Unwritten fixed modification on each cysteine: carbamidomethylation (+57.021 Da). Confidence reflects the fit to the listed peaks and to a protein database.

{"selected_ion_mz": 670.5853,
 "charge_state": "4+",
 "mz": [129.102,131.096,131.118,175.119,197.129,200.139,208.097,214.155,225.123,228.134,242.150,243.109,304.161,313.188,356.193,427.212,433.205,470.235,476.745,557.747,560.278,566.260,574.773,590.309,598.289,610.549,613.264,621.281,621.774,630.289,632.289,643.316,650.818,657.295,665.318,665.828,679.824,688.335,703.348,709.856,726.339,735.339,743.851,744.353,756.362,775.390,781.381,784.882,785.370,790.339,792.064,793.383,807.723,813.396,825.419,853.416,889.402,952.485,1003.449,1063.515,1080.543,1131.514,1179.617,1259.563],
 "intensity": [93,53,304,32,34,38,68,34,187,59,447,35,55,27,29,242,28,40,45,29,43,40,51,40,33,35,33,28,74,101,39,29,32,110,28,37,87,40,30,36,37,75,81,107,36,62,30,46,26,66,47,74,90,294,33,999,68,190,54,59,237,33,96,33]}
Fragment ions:
175.119 → y1
197.129 → int(VP)
200.139 → int(QV-CO)
214.155 → a2
225.123 → b2-NH3
228.134 → int(QV)
242.150 → b2
243.109 → int(NQ)
304.161 → y2
313.188 → int(PSK)
356.193 → int(QQV)
427.212 → y7++
433.205 → y3
470.235 → int(QVNQ)
476.745 → y8++
590.309 → y10++
657.295 → y5
709.856 → y12-NH3++
756.362 → y6
775.390 → y13++
813.396 → y21+++
853.416 → y7
952.485 → y8
1080.543 → y9
1179.617 → y10
Best match: LQPSKDM(ox)SQVNQQVQVPVSHEER, 0.99
Modifications: oxidation on M7
Chemical formula: C111H183N35O40S
Calculated mass: 2678.3082 Da
Explained intensity: 60%
Bonds covered: 11 of 22
Protein: Protein ESSENTIAL FOR POTEXVIRUS ACCUMULATION 1 (EXA1, Q9FMM3)
Protein positions: 929-951
Observed mass: 2678.312 Da
Residues whose order the peaks leave open: L1-Q2, P3-V10, N11-Q13, S19-H20

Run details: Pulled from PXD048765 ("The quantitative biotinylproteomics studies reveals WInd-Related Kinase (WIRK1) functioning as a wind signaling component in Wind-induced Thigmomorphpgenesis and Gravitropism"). Sample from Arabidopsis thaliana. The sample: material: aerial parts; treatment: wind 4 m/s for 5 min; genotype: MKK2-TurboID transgenic. The spectra were recorded on Orbitrap Fusion Lumos.